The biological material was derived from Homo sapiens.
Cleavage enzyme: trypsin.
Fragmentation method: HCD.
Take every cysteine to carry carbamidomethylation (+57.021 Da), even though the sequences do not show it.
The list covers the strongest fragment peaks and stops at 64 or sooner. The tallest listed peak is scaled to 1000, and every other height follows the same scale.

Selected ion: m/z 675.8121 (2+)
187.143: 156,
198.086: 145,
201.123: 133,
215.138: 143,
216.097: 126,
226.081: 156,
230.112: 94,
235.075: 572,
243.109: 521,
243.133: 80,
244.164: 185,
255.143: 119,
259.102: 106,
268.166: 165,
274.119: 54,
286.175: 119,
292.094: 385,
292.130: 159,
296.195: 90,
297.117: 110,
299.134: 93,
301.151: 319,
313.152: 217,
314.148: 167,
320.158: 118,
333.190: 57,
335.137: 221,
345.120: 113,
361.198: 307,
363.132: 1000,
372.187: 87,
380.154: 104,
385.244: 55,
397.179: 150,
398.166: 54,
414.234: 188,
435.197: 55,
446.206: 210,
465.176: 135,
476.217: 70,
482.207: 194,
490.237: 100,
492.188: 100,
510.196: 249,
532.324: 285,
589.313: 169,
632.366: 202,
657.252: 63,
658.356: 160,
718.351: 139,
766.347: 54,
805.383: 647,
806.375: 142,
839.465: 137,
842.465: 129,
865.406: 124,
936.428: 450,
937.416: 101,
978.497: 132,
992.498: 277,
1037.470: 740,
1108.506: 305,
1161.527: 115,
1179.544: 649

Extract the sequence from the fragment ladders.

For the precursor at m/z 675.8121 in charge state 2+, the neutral mass is 1349.610 Da.

y series, read from the C-terminus, beginning at water plus a proton (19.018):
y2 361.198: +342.180 = a gap (could be R + W, in either order)
y3 490.237: +129.039 = E
y4 589.313: +99.076 = V
y5 718.351: +129.038 = E
y6 805.383: +87.032 = S
y7 936.428: +131.045 = M
y8 1037.470: +101.042 = T
y9 1108.506: +71.036 = A
y10 1179.544: +71.038 = A
The last y ion falls 171.07 short of MH+, which corresponds to a gap (could be G + N, in either order)

Start at 1.007 (a proton) and follow the b series from the N-terminus:
b2 243.109: +242.102 = a gap (could be N + Q, in either order)
b3 314.148: +71.039 = A

These singly charged ions give only part of the sequence: [171.07]AATMSEVE[342.180].

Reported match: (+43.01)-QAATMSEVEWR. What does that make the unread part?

171.07 Da is (+43.01)-Q, whose residues add up to 171.064.
342.180 Da is WR, whose residues add up to 342.180.
The peptide's calculated mass is 1349.603 Da.

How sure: confident
Peak assignments: 1037.47 -> y8, 1179.54 -> y10, 805.38 -> y6, 243.11 -> b2, 936.43 -> y7, 361.20 -> y2, 1108.51 -> y9, 589.31 -> y4, 314.15 -> b3, 226.08 -> b2-NH3, 397.18 -> b4-H2O, 718.35 -> y5, 1161.53 -> y10-H2O, 297.12 -> b3-NH3, 490.24 -> y3, 398.17 -> b4-NH3